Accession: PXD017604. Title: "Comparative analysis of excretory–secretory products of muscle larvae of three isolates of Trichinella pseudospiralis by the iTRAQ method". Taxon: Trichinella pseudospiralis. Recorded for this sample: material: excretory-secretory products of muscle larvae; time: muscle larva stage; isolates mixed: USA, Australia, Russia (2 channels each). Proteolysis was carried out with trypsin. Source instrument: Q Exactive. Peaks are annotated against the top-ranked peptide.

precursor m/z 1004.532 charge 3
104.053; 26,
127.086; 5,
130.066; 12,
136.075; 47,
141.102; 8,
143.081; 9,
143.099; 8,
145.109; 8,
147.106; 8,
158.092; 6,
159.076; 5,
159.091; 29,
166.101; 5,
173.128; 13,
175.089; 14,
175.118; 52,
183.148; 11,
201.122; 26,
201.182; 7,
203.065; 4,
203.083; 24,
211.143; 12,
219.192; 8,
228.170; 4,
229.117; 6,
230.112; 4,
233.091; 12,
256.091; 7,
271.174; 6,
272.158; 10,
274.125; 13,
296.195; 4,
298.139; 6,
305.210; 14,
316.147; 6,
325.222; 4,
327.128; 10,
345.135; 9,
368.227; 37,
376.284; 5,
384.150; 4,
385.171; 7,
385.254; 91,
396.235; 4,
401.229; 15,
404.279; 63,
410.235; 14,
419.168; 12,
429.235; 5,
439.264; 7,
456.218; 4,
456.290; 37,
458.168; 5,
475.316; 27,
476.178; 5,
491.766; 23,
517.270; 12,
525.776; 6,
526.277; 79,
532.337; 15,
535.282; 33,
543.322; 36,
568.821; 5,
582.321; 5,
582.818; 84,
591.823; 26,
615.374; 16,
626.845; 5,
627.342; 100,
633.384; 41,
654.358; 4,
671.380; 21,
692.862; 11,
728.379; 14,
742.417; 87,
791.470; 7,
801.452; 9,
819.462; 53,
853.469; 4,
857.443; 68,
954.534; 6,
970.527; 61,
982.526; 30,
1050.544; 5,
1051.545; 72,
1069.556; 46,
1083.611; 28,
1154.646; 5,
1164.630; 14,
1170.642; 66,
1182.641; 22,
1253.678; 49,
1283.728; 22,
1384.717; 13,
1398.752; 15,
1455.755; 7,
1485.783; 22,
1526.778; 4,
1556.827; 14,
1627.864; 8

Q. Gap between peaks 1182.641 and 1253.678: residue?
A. Delta = 71.037; match: alanine (A) (residue mass 71.037).

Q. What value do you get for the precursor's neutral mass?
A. Evaluating 3 × (m/z − 1.00728) gives 3010.574 Da.

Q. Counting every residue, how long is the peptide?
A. Length: 26 residues.

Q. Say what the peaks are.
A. 175.118 -> y_1, 385.254 -> y_3, 456.290 -> y_4, 543.322 -> y_5, 671.380 -> y_6, 742.417 -> y_7, 857.443 -> y_8, 970.527 -> y_9, 1083.611 -> y_10, 1170.642 -> y_11, 1283.728 -> y_12, 1398.752 -> y_13, 1485.783 -> y_14, 1556.827 -> y_15, 1627.864 -> y_16, 404.279 -> b_1, 475.316 -> b_2, 532.337 -> b_3, 633.384 -> b_4, 819.462 -> b_5, 982.526 -> b_6, 1069.556 -> b_7, 1182.641 -> b_8, 1253.678 -> b_9, 1384.717 -> b_10, 1455.755 -> b_11, 1526.778 -> b_12, 158.092 -> y_1-NH3, 271.174 -> y_2-NH3, 368.227 -> y_3-NH3, 439.264 -> y_4-NH3, 654.358 -> y_6-NH3, 615.374 -> b_4-H2O, 801.452 -> b_5-H2O, 1051.545 -> b_7-H2O, 1164.630 -> b_8-H2O, 376.284 -> a_1, 791.470 -> a_5, 954.534 -> a_6, 1154.646 -> a_8, 143.081 -> int(AA), 159.076 -> int(GT), 173.128 -> int(SL-CO), 175.089 -> int(AM-CO), 183.148 -> int(PL-CO), 201.122 -> int(SL), 203.065 -> int(SD), 203.083 -> int(AM), 211.143 -> int(PL), 229.117 -> int(DI), 230.112 -> int(AGT), 272.158 -> int(SLA), 298.139 -> int(SDI-H2O), 316.147 -> int(SDI), 429.235 -> int(DISL), 104.053 -> imm M, 136.075 -> imm Y, 159.091 -> imm W, 305.210 -> tag ion

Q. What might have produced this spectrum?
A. (itraq8)-VAGTWYSLAMAASDISLLDAQSAPLR
ID confidence: 0.99

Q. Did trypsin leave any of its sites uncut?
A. No missed sites.

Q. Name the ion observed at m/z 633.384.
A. m/z: 633.384 | Ion: b_4 | Description: the first 4 residues (VAGT), charge 1+

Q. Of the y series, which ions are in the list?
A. y1, y3, y4, y5, y6, y7, y8, y9, y10, y11, y12, y13, y14, y15 and y16.

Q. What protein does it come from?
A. Beta-lactoglobulin (LGB, P02754, Bos taurus), residues 31 to 56.